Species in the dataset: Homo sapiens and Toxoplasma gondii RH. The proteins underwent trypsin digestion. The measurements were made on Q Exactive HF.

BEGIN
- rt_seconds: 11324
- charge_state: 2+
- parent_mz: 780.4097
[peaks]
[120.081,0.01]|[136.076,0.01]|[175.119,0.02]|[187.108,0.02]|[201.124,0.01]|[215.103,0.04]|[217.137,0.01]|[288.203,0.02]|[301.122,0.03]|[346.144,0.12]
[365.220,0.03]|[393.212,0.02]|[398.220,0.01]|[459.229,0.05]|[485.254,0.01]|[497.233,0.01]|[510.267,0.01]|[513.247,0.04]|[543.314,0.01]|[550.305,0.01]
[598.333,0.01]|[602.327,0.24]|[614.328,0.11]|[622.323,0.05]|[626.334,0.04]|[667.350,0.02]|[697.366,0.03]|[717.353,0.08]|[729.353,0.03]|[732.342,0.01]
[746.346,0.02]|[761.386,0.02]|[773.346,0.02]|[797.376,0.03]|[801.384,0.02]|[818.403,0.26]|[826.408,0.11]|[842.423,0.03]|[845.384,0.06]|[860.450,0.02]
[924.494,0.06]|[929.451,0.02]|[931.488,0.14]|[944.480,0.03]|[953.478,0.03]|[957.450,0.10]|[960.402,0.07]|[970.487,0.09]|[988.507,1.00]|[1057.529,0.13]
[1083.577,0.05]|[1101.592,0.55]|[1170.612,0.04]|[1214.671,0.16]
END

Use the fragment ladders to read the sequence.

The precursor at m/z 780.4097, charge 2+, has a neutral mass of 1558.805 Da.

In the y series, reading runs from the C-terminus and begins at water plus a proton (19.018):
y1 175.119: +156.101 = R
y2 288.203: +113.084 = L/I
y? 602.327: +314.124 = tentatively Q + W, order unknown
y? 717.353: +115.026 = D
y? 818.403: +101.050 = T
y? 931.488: +113.085 = L/I
y? 988.507: +57.019 = G
y? 1101.592: +113.085 = L/I
y? 1214.671: +113.079 = L/I
From: last y ion; to: whole peptide (MH+); difference: 345.14 = a stretch that the mass alone does not identify

Reading the b ions from the N-terminus, with a proton (1.007) as the start:
b2 215.103: +214.096 = tentatively D + V, order unknown
b3 346.144: +131.041 = M
b4 459.229: +113.085 = L/I

Together the steps give <214.096>MLLGLTD<314.124>LR, with each open stretch written as its mass. L is written for L/I.

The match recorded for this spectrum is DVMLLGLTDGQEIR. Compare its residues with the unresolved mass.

214.096: DV, 214.095 by calculation
314.124: GQE, 314.123 by calculation
Total: 1558.802 Da calculated, 1558.805 Da from the precursor.

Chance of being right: 99%
Marked peaks:
m/z 175.119: y(1)
m/z 187.108: a(2)
m/z 215.103: b(2)
m/z 288.203: y(2)
m/z 346.144: b(3)
m/z 459.229: b(4)
m/z 602.327: y(5)
m/z 717.353: y(6)
m/z 818.403: y(7)
m/z 931.488: y(8)
m/z 988.507: y(9)
m/z 1083.577: y(10)-H2O
m/z 1101.592: y(10)
m/z 1214.671: y(11)